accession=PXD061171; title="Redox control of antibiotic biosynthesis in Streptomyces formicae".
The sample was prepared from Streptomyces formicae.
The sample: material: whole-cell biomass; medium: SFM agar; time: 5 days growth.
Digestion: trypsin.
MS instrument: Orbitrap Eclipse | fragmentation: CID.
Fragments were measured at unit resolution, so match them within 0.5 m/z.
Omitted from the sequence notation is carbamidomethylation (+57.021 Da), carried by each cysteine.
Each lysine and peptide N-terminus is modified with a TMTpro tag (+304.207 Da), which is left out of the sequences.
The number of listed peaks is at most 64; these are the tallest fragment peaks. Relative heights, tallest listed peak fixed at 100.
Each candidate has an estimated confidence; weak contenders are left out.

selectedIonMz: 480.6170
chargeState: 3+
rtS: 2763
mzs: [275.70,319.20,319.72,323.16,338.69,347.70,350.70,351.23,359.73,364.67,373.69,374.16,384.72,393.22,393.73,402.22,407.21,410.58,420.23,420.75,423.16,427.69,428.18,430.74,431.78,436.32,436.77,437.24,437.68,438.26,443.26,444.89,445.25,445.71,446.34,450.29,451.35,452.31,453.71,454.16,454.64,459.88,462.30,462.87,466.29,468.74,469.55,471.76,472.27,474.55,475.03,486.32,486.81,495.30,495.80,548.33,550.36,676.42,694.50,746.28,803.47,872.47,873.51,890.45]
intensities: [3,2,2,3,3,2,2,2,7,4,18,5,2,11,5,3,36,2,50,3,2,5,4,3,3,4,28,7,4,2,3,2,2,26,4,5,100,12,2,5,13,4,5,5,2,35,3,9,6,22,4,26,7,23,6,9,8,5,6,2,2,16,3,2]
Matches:
#1 ENPTGSVK 0.99
Molecular formula: C50[13C]14H108N12[15N]4O20
Matched intensity: 44%
Bonds covered: 5 of 7
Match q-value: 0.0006
Taxon: Streptomyces formicae
Order taken from the database: E1-N2, P3-T4
Assigned peaks: 373.69 (b4++) | 393.22 (b5-H2O++) | 436.77 (b6-H2O++) | 445.71 (b6++) | 451.35 (y1) | 452.31 (y1 isotope) | 486.32 (b7-H2O++) | 548.33 (b2) | 550.36 (y2) | 694.50 (y4) | 746.28 (b4) | 803.47 (b5) | 872.47 (b6-H2O) | 873.51 (b6-H2O isotope) | 890.45 (b6)